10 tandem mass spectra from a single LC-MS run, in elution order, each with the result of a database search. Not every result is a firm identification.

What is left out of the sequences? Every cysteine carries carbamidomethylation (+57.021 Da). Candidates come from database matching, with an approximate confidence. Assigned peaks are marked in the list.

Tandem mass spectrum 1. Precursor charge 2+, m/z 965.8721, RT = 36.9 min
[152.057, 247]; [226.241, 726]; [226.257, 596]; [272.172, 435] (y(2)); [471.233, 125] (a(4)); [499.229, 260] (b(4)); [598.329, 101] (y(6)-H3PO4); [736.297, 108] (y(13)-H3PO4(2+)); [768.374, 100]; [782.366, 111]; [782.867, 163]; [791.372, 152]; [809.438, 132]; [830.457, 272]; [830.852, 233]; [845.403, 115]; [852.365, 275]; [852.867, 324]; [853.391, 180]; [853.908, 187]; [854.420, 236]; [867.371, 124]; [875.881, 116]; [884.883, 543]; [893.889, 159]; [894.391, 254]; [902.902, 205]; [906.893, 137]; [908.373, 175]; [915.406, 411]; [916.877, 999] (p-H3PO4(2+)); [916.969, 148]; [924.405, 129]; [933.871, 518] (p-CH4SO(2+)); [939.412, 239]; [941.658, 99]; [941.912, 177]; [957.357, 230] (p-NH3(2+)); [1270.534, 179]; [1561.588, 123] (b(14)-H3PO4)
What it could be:
  TPYHPM[+15.9949]M[+15.9949]DDDGSLS[+79.9663]PR | fairly high
Modifications: oxidation on M6, oxidation on M7 and phosphorylation on S14
Cleavages seen: 2 of 15
Measured neutral mass: 1929.730 Da

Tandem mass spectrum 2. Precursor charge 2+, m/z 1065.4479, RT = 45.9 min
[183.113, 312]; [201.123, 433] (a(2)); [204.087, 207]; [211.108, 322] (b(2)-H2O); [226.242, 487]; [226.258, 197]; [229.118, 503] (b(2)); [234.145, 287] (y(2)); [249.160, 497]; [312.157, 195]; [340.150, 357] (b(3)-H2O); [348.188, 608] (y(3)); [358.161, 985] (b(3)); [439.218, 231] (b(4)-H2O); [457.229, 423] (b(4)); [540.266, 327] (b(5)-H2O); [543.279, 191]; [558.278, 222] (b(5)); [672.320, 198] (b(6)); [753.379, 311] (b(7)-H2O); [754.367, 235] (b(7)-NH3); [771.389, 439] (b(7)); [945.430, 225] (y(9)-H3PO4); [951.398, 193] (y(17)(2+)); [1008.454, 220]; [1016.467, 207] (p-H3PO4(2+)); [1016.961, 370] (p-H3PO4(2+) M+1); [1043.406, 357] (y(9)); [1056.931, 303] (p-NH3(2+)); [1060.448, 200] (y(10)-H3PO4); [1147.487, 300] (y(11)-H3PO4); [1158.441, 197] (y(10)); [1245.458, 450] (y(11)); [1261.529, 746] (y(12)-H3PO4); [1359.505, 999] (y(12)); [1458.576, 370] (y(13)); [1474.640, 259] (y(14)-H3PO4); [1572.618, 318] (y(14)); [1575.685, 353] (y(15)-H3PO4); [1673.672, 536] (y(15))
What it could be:
  EVEVTNVNSDGDQS[+79.9663]DINSK | high
Modifications: phosphorylation on S14
Cleavages seen: 11 of 18
Measured neutral mass: 2128.881 Da

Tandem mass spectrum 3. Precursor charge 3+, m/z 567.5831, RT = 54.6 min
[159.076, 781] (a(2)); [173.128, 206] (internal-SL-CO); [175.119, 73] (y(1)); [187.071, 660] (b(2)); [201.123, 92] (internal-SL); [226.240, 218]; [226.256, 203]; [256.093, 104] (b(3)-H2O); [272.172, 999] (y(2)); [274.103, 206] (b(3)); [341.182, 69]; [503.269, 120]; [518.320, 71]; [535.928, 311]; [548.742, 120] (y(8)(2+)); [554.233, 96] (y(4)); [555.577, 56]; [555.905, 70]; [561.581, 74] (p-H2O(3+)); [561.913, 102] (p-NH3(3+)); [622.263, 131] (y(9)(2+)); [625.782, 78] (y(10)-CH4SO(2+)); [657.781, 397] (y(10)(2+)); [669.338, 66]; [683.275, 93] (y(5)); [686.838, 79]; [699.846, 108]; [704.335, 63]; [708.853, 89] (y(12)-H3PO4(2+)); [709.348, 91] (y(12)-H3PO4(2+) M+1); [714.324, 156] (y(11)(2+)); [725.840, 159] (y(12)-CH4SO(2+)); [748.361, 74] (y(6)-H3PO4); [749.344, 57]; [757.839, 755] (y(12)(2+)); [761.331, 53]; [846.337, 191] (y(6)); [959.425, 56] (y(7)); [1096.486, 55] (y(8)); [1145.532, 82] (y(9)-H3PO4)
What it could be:
  GESLAM[+15.9949]HLYETT[+79.9663]PR | low
  GESLAM[+15.9949]HLYET[+79.9663]TPR | very low
The fragments leave the site open.
Measured neutral mass: 1699.727 Da

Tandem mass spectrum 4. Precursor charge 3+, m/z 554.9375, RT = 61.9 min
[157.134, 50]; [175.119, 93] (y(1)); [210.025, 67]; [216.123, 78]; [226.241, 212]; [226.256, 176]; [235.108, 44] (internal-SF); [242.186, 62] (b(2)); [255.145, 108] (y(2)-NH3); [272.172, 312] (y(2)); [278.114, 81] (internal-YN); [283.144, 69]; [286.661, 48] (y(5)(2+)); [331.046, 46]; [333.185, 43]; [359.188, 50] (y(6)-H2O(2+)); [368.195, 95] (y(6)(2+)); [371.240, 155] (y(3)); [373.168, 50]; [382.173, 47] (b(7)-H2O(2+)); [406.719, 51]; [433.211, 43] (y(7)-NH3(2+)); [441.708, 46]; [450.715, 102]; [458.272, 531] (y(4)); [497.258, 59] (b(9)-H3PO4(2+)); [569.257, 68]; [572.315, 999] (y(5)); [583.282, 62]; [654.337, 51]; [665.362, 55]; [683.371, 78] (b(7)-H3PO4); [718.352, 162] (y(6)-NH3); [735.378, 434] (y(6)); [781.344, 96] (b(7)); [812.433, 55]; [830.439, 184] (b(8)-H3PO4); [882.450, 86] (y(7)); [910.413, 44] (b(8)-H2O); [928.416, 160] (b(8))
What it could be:
  LKS[+79.9663]PSTSFYNSVPR | medium
  LKSPS[+79.9663]TSFYNSVPR | very low
The fragments leave the site open.
Measured neutral mass: 1661.791 Da

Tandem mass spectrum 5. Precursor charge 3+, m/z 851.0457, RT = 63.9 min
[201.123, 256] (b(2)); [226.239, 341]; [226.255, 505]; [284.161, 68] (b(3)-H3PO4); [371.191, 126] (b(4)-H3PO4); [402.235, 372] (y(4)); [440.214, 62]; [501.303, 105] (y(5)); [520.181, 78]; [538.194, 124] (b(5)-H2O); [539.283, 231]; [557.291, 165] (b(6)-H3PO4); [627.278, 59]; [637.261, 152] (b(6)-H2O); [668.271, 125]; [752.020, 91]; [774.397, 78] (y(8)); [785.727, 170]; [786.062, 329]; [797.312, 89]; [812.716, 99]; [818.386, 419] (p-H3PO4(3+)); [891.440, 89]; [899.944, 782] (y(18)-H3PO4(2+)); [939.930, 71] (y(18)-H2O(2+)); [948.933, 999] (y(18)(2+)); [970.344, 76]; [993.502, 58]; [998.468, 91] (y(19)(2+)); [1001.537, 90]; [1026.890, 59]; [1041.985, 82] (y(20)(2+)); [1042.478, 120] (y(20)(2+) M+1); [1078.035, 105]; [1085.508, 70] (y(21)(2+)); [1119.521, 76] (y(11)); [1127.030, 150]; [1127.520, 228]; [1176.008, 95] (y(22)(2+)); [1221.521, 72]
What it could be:
  TVT[+79.9663]SSVPGSLS[+79.9663]QKESETGDVPGTK | very low
  TVT[+79.9663]SSVPGS[+79.9663]LSQKESETGDVPGTK | very low
  TVTS[+79.9663]SVPGSLS[+79.9663]QKESETGDVPGTK | very low
  TVT[+79.9663]SSVPGSLSQKES[+79.9663]ETGDVPGTK | very low
The fragments leave the site open.
Measured neutral mass: 2550.115 Da

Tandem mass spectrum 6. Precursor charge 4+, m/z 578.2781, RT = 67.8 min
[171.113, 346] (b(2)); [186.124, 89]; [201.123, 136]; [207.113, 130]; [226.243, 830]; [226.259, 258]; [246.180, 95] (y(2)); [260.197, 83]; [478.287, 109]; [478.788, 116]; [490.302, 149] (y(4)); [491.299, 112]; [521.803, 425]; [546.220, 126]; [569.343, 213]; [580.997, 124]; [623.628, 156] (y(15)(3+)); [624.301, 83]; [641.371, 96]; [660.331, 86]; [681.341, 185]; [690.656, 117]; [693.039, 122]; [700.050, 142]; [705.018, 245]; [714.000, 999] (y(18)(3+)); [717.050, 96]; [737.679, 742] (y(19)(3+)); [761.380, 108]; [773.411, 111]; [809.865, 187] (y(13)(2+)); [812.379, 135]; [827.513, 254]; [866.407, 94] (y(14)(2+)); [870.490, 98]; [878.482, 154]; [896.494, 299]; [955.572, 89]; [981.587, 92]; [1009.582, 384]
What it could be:
  VAAAEHISQFNEEARS[+79.9663]PFVK | fairly high
  VAAAEHIS[+79.9663]QFNEEARSPFVK | very low
The fragments leave the site open.
Modifications: phosphorylation on S16
Cleavages seen: 7 of 19
Measured neutral mass: 2309.083 Da

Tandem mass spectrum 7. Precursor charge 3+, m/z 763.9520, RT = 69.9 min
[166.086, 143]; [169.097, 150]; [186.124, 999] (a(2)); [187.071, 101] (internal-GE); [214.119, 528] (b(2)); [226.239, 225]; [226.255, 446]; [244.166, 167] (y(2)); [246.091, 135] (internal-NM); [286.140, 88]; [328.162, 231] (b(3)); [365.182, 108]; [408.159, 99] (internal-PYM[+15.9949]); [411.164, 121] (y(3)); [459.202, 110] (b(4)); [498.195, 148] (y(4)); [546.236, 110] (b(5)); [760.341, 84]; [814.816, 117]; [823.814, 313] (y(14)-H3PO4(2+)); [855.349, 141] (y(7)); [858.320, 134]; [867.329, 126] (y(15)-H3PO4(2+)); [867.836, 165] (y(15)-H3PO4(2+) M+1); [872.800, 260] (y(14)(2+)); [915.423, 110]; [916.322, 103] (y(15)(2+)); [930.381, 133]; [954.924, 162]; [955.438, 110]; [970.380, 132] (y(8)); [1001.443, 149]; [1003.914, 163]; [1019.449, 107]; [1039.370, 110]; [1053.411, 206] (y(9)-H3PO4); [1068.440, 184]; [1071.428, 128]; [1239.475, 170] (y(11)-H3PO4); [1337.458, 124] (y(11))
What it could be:
  NVNMSPYM[+15.9949]GET[+79.9663]DDELSS[+79.9663]PK | fairly high
Modifications: oxidation on M8, phosphorylation on T11 and phosphorylation on S17
Cleavages seen: 10 of 18
Measured neutral mass: 2288.834 Da

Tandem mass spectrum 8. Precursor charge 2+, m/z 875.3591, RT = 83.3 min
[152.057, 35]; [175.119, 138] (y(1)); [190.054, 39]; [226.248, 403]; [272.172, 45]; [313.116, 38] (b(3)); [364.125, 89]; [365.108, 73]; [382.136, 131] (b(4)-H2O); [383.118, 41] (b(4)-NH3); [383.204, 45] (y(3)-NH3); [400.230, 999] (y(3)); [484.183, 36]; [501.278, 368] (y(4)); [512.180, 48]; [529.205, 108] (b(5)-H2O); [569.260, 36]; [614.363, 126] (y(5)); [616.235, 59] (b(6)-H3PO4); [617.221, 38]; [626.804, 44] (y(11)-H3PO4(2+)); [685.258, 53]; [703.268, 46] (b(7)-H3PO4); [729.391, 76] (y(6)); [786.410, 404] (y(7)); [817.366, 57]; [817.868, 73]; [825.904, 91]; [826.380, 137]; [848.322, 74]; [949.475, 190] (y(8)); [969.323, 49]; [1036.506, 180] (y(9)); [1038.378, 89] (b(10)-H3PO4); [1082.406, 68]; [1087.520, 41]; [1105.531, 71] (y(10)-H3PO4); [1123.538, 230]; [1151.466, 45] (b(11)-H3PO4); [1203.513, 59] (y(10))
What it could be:
  [-17.0265]-QNSSFS[+79.9663]SYGDLTPQR | low
  [-17.0265]-QNSS[+79.9663]FSSYGDLTPQR | low
The fragments leave the site open.
Measured neutral mass: 1748.704 Da

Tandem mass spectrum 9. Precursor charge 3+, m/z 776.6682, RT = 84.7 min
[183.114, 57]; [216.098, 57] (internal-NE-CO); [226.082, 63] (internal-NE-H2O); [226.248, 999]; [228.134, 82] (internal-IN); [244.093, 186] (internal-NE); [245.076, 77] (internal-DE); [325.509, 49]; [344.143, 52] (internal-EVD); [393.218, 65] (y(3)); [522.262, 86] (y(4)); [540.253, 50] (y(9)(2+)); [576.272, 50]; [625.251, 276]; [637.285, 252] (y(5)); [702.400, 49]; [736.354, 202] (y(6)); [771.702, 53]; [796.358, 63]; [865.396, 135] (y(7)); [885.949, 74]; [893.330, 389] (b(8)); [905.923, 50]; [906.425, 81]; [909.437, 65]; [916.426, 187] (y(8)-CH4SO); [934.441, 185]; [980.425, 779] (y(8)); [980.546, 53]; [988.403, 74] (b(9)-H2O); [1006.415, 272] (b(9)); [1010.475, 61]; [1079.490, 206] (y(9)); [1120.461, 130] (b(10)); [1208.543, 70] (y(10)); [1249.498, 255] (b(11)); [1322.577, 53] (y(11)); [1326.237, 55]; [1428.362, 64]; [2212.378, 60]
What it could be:
  T[+79.9663]PTPSEAEINEVDEVDEM[+15.9949]VK | very low
  TPT[+79.9663]PSEAEINEVDEVDEM[+15.9949]VK | very low
  TPTPS[+79.9663]EAEINEVDEVDEM[+15.9949]VK | very low
The fragments leave the site open.
Measured neutral mass: 2326.983 Da

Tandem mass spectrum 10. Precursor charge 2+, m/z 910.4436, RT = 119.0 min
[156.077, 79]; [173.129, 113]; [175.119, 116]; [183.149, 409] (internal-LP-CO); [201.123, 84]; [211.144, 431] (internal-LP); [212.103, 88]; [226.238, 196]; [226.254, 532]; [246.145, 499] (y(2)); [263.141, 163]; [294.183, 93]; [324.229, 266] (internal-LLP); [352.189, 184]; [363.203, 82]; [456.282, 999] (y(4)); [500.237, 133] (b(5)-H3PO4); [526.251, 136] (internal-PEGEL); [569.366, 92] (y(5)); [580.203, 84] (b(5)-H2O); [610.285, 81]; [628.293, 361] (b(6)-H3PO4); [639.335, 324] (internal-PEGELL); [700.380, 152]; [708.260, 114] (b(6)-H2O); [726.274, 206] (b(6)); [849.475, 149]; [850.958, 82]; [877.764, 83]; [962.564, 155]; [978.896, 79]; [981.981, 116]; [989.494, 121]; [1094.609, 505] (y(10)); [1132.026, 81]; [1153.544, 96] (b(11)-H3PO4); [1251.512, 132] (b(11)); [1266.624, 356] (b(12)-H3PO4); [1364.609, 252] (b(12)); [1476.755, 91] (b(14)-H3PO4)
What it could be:
  TESS[+79.9663]LQPEGELLPIIN | low
  TES[+79.9663]SLQPEGELLPIIN | very low
  T[+79.9663]ESSLQPEGELLPIIN | very low
The fragments leave the site open.
Measured neutral mass: 1818.873 Da

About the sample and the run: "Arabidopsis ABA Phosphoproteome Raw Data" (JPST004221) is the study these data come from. Sample from Arabidopsis thaliana. The peptides result from digestion with trypsin. Setup: Q Exactive, HCD.